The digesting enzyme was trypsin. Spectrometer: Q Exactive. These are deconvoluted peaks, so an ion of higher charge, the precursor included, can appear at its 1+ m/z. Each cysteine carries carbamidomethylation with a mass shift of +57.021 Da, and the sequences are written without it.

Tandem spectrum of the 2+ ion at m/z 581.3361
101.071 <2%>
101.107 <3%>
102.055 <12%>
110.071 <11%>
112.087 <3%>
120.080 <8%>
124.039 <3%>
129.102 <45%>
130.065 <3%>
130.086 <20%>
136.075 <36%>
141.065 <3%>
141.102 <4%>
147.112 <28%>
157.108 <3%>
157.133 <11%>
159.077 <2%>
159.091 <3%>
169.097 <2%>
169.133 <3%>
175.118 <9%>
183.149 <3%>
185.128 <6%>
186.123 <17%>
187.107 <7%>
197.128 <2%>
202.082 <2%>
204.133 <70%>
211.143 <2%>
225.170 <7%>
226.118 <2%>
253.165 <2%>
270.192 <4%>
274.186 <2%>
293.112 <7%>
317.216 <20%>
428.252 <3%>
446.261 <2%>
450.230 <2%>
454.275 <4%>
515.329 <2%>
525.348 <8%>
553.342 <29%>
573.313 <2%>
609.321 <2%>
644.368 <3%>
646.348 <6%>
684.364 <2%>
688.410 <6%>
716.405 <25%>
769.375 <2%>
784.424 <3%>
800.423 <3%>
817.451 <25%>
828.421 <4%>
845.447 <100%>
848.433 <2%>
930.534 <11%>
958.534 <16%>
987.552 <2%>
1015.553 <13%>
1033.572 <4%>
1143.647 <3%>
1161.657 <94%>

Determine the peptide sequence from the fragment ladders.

With m/z 581.3361 and charge 2+, the precursor has a neutral mass of 1160.658 Da.

y series (read from the C-terminus; start 19.018, water plus a proton):
y1 147.112: +128.094 = K
y2 204.133: +57.021 = G
y3 317.216: +113.083 = L/I
y4 446.261: +129.045 = E
y5 609.321: +163.060 = Y
From the end of the y ladder to the whole peptide (MH+): 552.34 = residues left unassigned

The b series is read from the N-terminus and starts from a proton (1.007):
b2 270.192: +269.185 = possibly L/I + R (order not shown)
b4 454.275: +184.083 = possibly P + S (order not shown)
b5 553.342: +99.067 = V
b6 716.405: +163.063 = Y
b7 845.447: +129.042 = E
b8 958.534: +113.087 = L/I
b9 1015.553: +57.019 = G
Whole peptide (MH+, less water) minus the last b ion: 128.10 = K

Partial sequence: [gap 269.185][gap 184.083]VYELGK. L is written for L/I.

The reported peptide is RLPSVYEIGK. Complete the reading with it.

RL accounts for the 269.185 gap (calc. 269.185).
PS accounts for the 184.083 gap (calc. 184.085).
The whole peptide comes to 1160.655 Da, against 1160.658 measured.

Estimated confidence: 99%
Identified fragments: 101.107 = K immonium; 102.055 = E immonium; 112.087 = R-NH3 immonium; 129.102 = y1-H2O; 130.086 = y1-NH3; 136.075 = Y immonium; 147.112 = y1; 183.149 = LP-CO internal; 186.123 = y2-H2O; 187.107 = y2-NH3; 204.133 = y2; 211.143 = LP internal; 253.165 = b2-NH3; 270.192 = b2; 293.112 = YE internal; 317.216 = y3; 428.252 = y4-H2O; 446.261 = y4; 454.275 = b4; 525.348 = a5; 553.342 = b5; 609.321 = y5; 688.410 = a6; 716.405 = b6; 817.451 = a7; 828.421 = b7-NH3; 845.447 = b7; 930.534 = a8; 958.534 = b8; 987.552 = y9-H2O; 1015.553 = b9; 1161.657 = prec